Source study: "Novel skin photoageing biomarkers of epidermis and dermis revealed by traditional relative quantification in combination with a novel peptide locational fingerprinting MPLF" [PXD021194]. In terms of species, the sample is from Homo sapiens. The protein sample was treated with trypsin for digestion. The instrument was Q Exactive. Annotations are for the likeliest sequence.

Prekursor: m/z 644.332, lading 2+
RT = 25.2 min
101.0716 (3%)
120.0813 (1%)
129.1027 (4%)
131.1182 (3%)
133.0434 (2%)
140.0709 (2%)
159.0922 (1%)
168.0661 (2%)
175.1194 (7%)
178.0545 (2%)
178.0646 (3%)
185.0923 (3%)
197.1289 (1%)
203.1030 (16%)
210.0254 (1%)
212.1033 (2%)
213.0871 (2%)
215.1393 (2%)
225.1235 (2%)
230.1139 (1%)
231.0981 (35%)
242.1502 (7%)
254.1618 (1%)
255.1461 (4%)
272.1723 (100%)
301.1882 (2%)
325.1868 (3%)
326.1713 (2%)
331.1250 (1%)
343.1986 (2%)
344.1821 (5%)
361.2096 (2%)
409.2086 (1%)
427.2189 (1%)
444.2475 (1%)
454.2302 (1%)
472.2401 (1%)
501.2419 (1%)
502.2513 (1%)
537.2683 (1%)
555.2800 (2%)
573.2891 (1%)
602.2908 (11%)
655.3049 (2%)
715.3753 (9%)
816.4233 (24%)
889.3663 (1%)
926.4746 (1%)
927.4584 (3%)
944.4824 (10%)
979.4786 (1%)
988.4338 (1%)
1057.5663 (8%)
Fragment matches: 175.1194 = y1, 272.1723 = y2, 501.2419 = y4, 602.2908 = y5, 715.3753 = y6, 816.4233 = y7, 944.4824 = y8, 1057.5663 = y9, 231.0981 = b2, 344.1821 = b3, 472.2401 = b4, 573.2891 = b5, 254.1618 = y2-H2O, 255.1461 = y2-NH3, 926.4746 = y8-H2O, 927.4584 = y8-NH3, 213.0871 = b2-H2O, 326.1713 = b3-H2O, 454.2302 = b4-H2O, 555.2800 = b5-H2O, 203.1030 = a2, 444.2475 = a4, 197.1289 = internal-TI-H2O, 212.1033 = internal-QT-H2O, 215.1393 = internal-TI, 230.1139 = internal-QT, 242.1502 = internal-LQ, 325.1868 = internal-LQT-H2O, 331.1250 = internal-TND, 343.1986 = internal-LQT, 101.0716 = Imm-Q
Putative peptide: TELQTITNDPR
Reliability: confident, 99%
Modified residues: none; Calculated monoisotopic mass: 1286.6466 Da; Intensity explained: 87%; Protein match: Collagen alpha-3(VI) chain (COL6A3, P12111); Species: Homo sapiens; Observed mass: 1286.649 Da; Residues the ladder does not order: T1-E2, N8-D9